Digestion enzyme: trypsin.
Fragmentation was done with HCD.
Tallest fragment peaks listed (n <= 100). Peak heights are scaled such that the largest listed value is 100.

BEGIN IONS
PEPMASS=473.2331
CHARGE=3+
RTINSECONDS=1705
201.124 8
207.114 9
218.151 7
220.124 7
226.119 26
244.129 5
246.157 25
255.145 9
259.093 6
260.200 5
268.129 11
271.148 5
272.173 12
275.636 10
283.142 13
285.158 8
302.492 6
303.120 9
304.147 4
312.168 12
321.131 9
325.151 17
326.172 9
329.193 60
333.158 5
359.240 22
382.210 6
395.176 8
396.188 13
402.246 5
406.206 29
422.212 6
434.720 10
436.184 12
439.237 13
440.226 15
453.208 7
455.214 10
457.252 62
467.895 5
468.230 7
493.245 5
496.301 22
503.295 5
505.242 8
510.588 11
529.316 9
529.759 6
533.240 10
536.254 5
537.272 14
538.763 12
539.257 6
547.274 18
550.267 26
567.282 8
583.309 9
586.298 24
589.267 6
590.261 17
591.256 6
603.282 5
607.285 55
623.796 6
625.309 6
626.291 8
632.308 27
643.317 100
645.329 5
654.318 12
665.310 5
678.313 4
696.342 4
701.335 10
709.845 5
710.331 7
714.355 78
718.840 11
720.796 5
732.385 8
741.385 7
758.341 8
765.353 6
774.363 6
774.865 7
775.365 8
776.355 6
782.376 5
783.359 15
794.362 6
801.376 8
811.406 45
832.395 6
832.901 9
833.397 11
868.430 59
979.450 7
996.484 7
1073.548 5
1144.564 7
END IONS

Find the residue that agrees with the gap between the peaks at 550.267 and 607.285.
Subtraction gives 57.018, which matches the residue mass of glycine (G) (57.021).

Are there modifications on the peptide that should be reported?
Yes, the peptide carries oxidation on P3.

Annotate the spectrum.
mz,ion
272.173,y_2 +PR
329.193,y_3 +G
457.252,y_4 +Q
586.298,y_5 +E
643.317,y_6 +G
714.355,y_7 +A
811.406,y_8 +P
406.206,y_8^2
868.430,y_9 +G
434.720,y_9^2
996.484,y_10 +Q
547.274,y_11^2 +P
632.308,y_13^2 +P(ox)G
268.129,b_3 +GPP(ox)
325.151,b_4 +G
550.267,b_6 +PQ
607.285,b_7 +G
832.395,b_10 +PAG
255.145,y_2-NH3
312.168,y_3-NH3
440.226,y_4-NH3
625.309,y_6-H2O
626.291,y_6-NH3
696.342,y_7-H2O
538.763,y_11-NH3^2
623.796,y_13-NH3^2
533.240,b_6-NH3
589.267,b_7-H2O
590.261,b_7-NH3
758.341,b_9-NH3
226.119,internal PQ
283.142,internal GPQ
396.188,internal P(ox)GPQ
453.208,internal P(ox)GPQG
493.245,internal PP(ox)GPQ

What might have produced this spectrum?
* GPP(ox)GPQGPAGEQGPR, strong, 90%

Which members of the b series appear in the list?
b3, b4, b6, b7 and b10.

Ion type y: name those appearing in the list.
y2, y3, y4, y5, y6, y7, y8, y9, y10, y11 and y13.

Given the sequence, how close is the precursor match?
Calculated m/z: 473.2321; error: +2.0 ppm.

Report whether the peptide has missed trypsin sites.
Missed cleavages: none.